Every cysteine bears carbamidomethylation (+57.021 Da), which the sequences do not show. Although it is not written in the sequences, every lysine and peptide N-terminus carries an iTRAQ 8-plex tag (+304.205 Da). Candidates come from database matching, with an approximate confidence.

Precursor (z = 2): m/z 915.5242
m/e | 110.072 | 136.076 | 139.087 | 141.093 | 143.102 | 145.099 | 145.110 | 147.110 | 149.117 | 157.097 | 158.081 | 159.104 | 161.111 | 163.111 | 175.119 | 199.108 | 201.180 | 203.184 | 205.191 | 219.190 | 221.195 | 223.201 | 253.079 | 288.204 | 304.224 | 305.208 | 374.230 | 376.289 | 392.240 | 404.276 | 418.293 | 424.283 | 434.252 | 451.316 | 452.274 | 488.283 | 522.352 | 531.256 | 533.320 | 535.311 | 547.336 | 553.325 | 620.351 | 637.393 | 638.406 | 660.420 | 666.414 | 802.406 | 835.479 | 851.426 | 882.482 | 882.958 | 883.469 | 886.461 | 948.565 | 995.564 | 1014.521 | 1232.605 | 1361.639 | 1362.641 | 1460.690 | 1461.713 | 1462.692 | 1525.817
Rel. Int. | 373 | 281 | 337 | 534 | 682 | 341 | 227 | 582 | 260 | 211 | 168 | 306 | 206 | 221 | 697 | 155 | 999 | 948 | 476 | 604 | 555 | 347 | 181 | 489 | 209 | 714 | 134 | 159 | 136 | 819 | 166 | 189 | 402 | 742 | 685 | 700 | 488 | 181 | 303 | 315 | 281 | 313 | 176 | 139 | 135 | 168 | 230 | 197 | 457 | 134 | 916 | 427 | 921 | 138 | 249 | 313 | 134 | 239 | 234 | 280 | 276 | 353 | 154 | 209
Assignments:
m/z 424.283: a1
m/z 451.316: y1
m/z 452.274: b1
m/z 522.352: y2
m/z 535.311: b2-H2O
m/z 553.325: b2
m/z 620.351: y3-NH3
m/z 666.414: b3
m/z 835.479: y5
m/z 882.482: b5
m/z 948.565: y6
m/z 995.564: b6
Proposed sequence: FTITDLPTDAK
Posterior probability: 0.99
Alternatives: none found
Formula: C69[13C]14H136N18[15N]2O25; Precursor error: -3.1 ppm; Matched intensity: 22%; Bond coverage: 7 of 10; Measured neutral mass: 1829.034 Da

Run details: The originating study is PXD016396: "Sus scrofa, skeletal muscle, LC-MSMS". The sample was obtained from Sus scrofa domesticus. Conditions of this sample: run type: fraction series; strain: Duroc x Landrace x Large White crossbred; material: longissimus dorsi skeletal muscle; multiplexed diets: control (1.31% lysine), lysine deficiency (0.83% lysine), lysine rescue, pooled reference; fraction: 14. Proteolytic enzyme: trypsin. Peptides were fragmented with HCD and the spectra were recorded on Orbitrap Fusion.